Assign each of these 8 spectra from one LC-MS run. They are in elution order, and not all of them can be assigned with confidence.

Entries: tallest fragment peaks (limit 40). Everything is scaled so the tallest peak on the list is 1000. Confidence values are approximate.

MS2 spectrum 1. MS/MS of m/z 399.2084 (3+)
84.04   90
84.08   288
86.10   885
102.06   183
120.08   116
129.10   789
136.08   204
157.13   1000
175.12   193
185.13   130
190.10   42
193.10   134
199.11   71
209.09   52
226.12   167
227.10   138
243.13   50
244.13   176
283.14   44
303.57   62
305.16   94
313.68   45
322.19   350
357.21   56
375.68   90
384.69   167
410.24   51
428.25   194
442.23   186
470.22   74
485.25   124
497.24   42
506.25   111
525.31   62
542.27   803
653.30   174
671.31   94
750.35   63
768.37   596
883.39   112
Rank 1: AIKDPEGYFR (prob. 0.75); alternatively none of these (prob. 0.25)
Peak identities: 175.12 y1 | 322.19 y2 | 485.25 y3 | 243.13 y3(2+) | 542.27 y4 | 671.31 y5 | 768.37 y6 | 384.69 y6(2+) | 883.39 y7 | 506.25 y8(2+) | 185.13 b2 | 428.25 b4 | 525.31 b5 | 305.16 y2-17 | 653.30 y5-18 | 750.35 y6-18 | 375.68 y6-18(2+) | 497.24 y8-18(2+) | 410.24 b4-18 | 157.13 a2 | 199.11 int. PE-28 | 209.09 int. PE-18 | 227.10 int. PE | 244.13 int. KD | 357.21 int. IKD | 470.22 int. KDPE | 84.04 Imm-E-18 | 84.08 Imm-K-17 | 86.10 Imm-L/I | 102.06 Imm-E | 120.08 Imm-F | 136.08 Imm-Y

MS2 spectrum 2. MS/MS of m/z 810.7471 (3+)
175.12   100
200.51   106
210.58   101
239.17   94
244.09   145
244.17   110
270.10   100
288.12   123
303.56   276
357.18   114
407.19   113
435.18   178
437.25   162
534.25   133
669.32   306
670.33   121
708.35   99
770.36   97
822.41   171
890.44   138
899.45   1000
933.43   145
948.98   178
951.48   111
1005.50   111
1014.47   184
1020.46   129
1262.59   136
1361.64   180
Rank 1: ATDFVVPGPGKVEISYTPSD[-18.0106]GSPK (prob. 0.45); alternatively ATDFVVPGPGKVEISYTPS[-18.0106]DGSPK (prob. 0.20); alternatively ATDFVVPGPGKVEISYTPSDGS[-18.0106]PK (prob. 0.20); alternatively none of these (prob. 0.15)
Organism: Bos taurus
Peak identities (top candidate): 244.17 y2 | 669.32 y7 | 770.36 y8 | 933.43 y9 | 1020.46 y10 | 1262.59 y12 | 1361.64 y13 | 822.41 y16(2+) | 899.45 y18(2+) | 948.98 y19(2+) | 288.12 b3 | 435.18 b4 | 534.25 b5 | 890.44 y18-18(2+) | 407.19 a4 | 437.25 int. PGPGK

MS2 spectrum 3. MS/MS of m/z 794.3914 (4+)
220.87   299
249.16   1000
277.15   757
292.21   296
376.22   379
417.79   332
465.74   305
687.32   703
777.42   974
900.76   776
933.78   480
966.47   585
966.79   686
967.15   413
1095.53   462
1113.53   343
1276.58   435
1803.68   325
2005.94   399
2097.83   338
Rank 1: YLVVVTDGHPLEGYKEPC[+71.0371]GGLEDAVNEAK picked at isotope +1 (prob. 0.60); alternatively none of these (prob. 0.40)
Peak identities: 1276.58 y12 | 687.32 y13(2+) | 1095.53 y20(2+) | 966.47 y27(3+) | 277.15 b2 | 376.22 b3 | 249.16 a2

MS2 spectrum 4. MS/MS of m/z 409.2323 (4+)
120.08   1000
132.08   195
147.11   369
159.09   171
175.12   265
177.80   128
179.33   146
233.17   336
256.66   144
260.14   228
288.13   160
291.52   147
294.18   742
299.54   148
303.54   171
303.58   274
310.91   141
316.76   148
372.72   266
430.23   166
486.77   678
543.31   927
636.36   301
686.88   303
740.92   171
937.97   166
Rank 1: FLTWILDRYHIR picked at isotope +1 (prob. 0.99)
Elemental formula: C79H117N21O17
Peak identities: 175.12 y1 | 372.72 y5(2+) | 430.23 y6(2+) | 486.77 y7(2+) | 543.31 y8(2+) | 636.36 y9(2+) | 686.88 y10(2+) | 233.17 a2 | 260.14 int. TW-28 | 288.13 int. TW | 120.08 Imm-F | 159.09 Imm-W

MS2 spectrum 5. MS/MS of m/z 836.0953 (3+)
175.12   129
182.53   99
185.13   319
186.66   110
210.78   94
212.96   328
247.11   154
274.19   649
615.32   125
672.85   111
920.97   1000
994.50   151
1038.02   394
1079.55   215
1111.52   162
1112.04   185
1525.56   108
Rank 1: IAVM[+15.9949]SFPAEGVESAIKNNIEDVR picked at isotope +1 (prob. 0.90)
Elemental formula: C108H177N29O37S | Organism: Bos taurus
Peak identities: 175.12 y1 | 274.19 y2 | 920.97 y17(2+) | 1038.02 y19(2+) | 1111.52 y20(2+) | 185.13 b2 | 994.50 b19(2+) | 1079.55 y20-64(2+) | 247.11 int. VM[+15.9949]

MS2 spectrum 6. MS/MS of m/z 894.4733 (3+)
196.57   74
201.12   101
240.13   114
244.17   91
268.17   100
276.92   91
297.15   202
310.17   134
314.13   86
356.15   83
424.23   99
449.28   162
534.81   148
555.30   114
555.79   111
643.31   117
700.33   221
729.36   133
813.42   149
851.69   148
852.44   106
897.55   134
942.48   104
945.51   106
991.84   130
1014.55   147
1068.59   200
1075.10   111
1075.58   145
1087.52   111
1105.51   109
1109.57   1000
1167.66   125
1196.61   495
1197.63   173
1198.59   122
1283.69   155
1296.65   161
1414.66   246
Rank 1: EKIAALQSAGVVVSMSPAQLGTTMYK picked at isotope +1 (prob. 0.90)
Elemental formula: C117H198N30O37S2 | Organism: Bos taurus
Peak identities: 310.17 y2 | 643.31 y5 | 700.33 y6 | 813.42 y7 | 1109.57 y10 | 555.30 y10(2+) | 1196.61 y11 | 1414.66 y13 | 1068.59 b11 | 534.81 b11(2+) | 1167.66 b12 | 240.13 b2-18 | 297.15 int. PAQ

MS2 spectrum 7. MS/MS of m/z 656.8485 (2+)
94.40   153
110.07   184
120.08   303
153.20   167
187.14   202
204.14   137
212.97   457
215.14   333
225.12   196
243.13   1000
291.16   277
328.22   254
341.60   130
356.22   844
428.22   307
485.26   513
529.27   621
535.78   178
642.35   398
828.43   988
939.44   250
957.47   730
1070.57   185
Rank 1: [+27.9949]-TLLEWLTHSGK (prob. 0.90)
Elemental formula: C60H93N15O18 | Organism: Bos taurus
Peak identities: 204.14 y2 | 291.16 y3 | 428.22 y4 | 529.27 y5 | 642.35 y6 | 828.43 y7 | 957.47 y8 | 1070.57 y9 | 535.78 y9(2+) | 243.13 b2 | 356.22 b3 | 485.26 b4 | 225.12 b2-18 | 215.14 a2 | 328.22 a3 | 110.07 Imm-H

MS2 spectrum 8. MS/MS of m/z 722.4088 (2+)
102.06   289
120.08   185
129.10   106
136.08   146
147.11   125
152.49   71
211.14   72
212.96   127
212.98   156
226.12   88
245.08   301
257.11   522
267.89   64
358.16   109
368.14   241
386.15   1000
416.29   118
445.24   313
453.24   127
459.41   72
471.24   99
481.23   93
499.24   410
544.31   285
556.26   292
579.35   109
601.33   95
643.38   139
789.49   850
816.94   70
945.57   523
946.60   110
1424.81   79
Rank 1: [+27.9949]-LDELGVPLYAVVK (prob. 0.90)
Elemental formula: C68H110N14O20 | Organism: Bos taurus
Peak identities: 147.11 y1 | 416.29 y4 | 579.35 y5 | 789.49 y7 | 945.57 y9 | 257.11 b2 | 386.15 b3 | 499.24 b4 | 556.26 b5 | 129.10 y1-18 | 368.14 b3-18 | 481.23 b4-18 | 358.16 a3 | 471.24 a4 | 211.14 int. PL | 245.08 int. DE | 445.24 int. PLYA | 544.31 int. PLYAV | 643.38 int. PLYAVV | 102.06 Imm-E | 136.08 Imm-Y

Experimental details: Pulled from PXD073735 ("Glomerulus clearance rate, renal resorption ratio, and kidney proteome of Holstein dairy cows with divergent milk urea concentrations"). The biological material was derived from Bos taurus. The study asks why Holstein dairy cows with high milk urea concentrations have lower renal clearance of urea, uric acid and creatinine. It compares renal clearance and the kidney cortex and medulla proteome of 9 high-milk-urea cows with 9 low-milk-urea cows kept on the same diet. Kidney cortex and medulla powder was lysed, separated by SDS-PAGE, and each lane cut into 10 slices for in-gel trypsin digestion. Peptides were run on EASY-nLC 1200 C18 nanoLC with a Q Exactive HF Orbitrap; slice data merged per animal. Experimental condition: strain: German Holstein; material: kidney cortex and medulla; medium: total mixed ration, 15% crude protein. Proteins were digested with trypsin. The peptides were measured on Q Exactive HF.